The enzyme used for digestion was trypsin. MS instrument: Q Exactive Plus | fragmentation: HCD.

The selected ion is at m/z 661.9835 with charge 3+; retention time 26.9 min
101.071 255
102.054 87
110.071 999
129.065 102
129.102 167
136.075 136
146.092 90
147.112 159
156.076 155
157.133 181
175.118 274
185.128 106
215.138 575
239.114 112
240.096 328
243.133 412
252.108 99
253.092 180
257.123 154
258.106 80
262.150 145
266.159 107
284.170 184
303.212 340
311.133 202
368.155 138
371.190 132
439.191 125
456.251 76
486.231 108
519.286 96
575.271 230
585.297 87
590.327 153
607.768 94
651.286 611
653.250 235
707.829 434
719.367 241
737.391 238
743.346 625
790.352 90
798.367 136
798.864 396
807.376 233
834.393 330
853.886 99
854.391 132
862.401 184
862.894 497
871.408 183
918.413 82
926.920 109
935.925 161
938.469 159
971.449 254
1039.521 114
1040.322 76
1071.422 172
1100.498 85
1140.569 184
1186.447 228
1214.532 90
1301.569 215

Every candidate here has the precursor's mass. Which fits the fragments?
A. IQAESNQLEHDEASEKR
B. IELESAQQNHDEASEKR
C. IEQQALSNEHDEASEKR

C
b and y ion matches: 10 for A, 11 for B and 20 for C.

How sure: 99%
Ions assigned: imm. Q = 101.071; imm. E = 102.054; imm. H = 110.071; int AL-CO = 157.133; y1 = 175.118; int AL = 185.128; a2 = 215.138; int EQ-H2O = 240.096; b2 = 243.133; int HD = 253.092; int QQ = 257.123; int EQ = 258.106; y2 = 303.212; b3 = 371.190; y8 2+ = 486.231; y4 = 519.286; y5 = 590.327; y10 2+ = 607.768; y11 2+ = 651.286; y12 2+ = 707.829; y6 = 719.367; y13 2+ = 743.346; y14-H2O 2+ = 798.367; y14-NH3 2+ = 798.864; y14 2+ = 807.376; y7 = 834.393; y15-H2O 2+ = 862.401; y15-NH3 2+ = 862.894; y15 2+ = 871.408; y16-H2O 2+ = 926.920; y16 2+ = 935.925; y8 = 971.449; y9 = 1100.498; y10 = 1214.532; y11 = 1301.569